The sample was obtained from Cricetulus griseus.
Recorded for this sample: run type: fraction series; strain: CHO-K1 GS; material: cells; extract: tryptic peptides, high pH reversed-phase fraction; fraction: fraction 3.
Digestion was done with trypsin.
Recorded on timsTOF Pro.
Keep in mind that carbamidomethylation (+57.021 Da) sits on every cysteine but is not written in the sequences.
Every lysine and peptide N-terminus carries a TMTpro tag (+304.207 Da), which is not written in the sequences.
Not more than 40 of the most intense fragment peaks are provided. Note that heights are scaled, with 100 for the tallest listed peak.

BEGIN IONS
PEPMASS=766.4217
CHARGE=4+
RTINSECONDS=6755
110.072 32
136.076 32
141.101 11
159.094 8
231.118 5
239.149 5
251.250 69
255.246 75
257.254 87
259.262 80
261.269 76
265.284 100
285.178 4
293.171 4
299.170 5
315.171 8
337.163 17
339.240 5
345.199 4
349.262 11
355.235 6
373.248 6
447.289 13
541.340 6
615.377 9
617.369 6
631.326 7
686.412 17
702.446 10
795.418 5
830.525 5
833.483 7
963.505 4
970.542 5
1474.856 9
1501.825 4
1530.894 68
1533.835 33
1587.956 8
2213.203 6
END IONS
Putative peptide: AAPAAYDASDTHLQILGKPVMER [90%]
Mods: only the fixed ones
Theoretical neutral mass: 3061.6516 Da
Precursor error: +2.0 ppm
Bond coverage: 8 of 22
Neutral mass: 3061.658 Da
Residues the ladder does not order: A1-A2, P3-A4, Y6-H12, Q14-I15, L16-K18, P19-E22
Annotation: 136.076 immonium Y; 110.072 immonium H; 686.412 b5; 447.289 b2; 615.377 b4; 1474.856 y10; 1587.956 y11; 631.326 y5; 617.369 y8^2+; 963.505 b22^3+